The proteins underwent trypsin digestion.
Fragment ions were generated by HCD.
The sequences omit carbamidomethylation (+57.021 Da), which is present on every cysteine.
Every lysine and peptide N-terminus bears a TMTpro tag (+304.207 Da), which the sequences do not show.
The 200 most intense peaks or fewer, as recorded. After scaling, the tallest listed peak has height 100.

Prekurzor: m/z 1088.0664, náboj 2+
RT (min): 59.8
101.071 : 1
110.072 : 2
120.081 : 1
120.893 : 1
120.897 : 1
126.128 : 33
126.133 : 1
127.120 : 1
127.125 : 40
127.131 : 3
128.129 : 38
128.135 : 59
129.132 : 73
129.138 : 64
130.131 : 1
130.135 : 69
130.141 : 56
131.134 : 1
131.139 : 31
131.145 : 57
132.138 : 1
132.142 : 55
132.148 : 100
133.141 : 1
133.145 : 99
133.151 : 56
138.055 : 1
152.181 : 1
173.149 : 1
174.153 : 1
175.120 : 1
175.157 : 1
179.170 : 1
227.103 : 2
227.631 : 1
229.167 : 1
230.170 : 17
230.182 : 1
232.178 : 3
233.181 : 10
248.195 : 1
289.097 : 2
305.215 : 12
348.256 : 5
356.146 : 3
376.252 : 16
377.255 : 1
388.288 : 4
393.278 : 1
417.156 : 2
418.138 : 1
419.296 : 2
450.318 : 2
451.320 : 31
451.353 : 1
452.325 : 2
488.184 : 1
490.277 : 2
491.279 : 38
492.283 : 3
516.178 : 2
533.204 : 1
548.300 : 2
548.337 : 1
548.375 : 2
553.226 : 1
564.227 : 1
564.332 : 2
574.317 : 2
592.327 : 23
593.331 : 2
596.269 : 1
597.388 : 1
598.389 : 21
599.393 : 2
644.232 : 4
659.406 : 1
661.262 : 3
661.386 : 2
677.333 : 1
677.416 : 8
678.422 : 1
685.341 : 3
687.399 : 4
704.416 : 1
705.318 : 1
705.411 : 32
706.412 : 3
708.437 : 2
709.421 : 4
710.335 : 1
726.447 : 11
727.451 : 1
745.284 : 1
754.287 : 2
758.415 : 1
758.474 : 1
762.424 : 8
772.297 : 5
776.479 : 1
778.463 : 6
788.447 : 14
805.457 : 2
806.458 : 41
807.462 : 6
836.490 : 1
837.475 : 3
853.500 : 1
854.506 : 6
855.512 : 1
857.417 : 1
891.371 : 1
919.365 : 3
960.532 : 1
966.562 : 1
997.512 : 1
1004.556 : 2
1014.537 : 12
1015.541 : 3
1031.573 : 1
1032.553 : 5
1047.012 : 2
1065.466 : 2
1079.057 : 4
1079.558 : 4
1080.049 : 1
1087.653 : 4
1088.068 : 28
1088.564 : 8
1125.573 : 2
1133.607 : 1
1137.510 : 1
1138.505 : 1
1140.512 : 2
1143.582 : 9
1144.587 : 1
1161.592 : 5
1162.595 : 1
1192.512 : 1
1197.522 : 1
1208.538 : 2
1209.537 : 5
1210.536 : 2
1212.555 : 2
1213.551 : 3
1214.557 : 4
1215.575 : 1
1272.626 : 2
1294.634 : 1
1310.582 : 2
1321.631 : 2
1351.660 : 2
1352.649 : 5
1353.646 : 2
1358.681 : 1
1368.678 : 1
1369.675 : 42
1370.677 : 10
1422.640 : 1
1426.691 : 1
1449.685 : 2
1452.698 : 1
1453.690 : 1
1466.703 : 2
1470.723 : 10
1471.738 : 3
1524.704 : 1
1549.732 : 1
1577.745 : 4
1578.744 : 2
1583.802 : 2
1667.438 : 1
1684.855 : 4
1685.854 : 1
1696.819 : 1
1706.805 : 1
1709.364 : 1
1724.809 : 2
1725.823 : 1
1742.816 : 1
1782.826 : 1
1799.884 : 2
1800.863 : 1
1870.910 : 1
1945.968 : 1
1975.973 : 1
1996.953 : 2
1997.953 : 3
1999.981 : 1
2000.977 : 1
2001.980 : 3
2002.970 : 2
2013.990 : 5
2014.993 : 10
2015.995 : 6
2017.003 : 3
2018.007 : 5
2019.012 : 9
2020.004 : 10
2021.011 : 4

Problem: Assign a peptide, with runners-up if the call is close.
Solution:
#1 ADTLTPEECQQFK [almost certain]

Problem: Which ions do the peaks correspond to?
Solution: 101.07 is imm. Q, 120.08 is imm. F, 126.13 is reporter ion, 126.13 is reporter ion, 127.12 is reporter ion, 127.13 is reporter ion, 127.13 is reporter ion, 128.13 is reporter ion, 128.14 is reporter ion, 129.13 is reporter ion, 129.14 is reporter ion, 130.13 is reporter ion, 130.14 is reporter ion, 130.14 is reporter ion, 131.13 is reporter ion, 131.14 is reporter ion, 131.15 is reporter ion, 132.14 is reporter ion, 132.14 is reporter ion, 132.15 is reporter ion, 133.14 is reporter ion, 133.15 is reporter ion, 133.15 is reporter ion, 227.10 is int PE, 289.10 is int CQ, 305.22 is tag ion, 348.26 is a1, 356.15 is int PEE, 376.25 is b1, 377.26 is b1 isotope, 417.16 is int CQQ, 418.14 is int ECQ, 451.32 is y1, 452.33 is y1 isotope, 491.28 is b2, 492.28 is b2 isotope, 516.18 is int PEEC, 564.23 is int CQQF, 564.33 is a3, 574.32 is b3-H2O, 592.33 is b3, 593.33 is b3 isotope, 598.39 is y2, 599.39 is y2 isotope, 644.23 is int PEECQ, 677.42 is a4, 678.42 is a4 isotope, 685.34 is y8 2+, 687.40 is b4-H2O, 705.41 is b4, 706.41 is b4 isotope, 708.44 is y3-H2O, 709.42 is y3-NH3, 726.45 is y3, 727.45 is y3 isotope, 772.30 is int PEECQQ, 778.46 is a5, 788.45 is b5-H2O, 806.46 is b5, 807.46 is b5 isotope, 836.49 is y4-H2O, 837.48 is y4-NH3, 854.51 is y4, 855.51 is y4 isotope, 997.51 is y5-NH3, 1004.56 is a7, 1014.54 is y5, 1015.54 is y5 isotope, 1032.55 is b7, 1079.06 is precursor-H2O 2+, 1079.56 is precursor-H2O 2+ isotope, 1088.07 is precursor 2+, 1088.56 is precursor 2+ isotope, 1125.57 is y6-H2O, 1133.61 is a8, 1143.58 is y6, 1144.59 is y6 isotope, 1161.59 is b8, 1162.60 is b8 isotope, 1272.63 is y7, 1321.63 is b9, 1351.66 is y8-H2O, 1352.65 is y8-NH3, 1353.65 is y8-NH3 isotope, 1369.68 is y8, 1370.68 is y8 isotope, 1449.69 is b10, 1453.69 is y9-NH3, 1470.72 is y9, 1471.74 is y9 isotope, 1577.75 is b11, 1578.74 is b11 isotope, 1583.80 is y10, 1684.86 is y11, 1685.85 is y11 isotope, 1696.82 is a12, 1706.81 is b12-H2O, 1724.81 is b12, 1725.82 is b12 isotope, 1799.88 is y12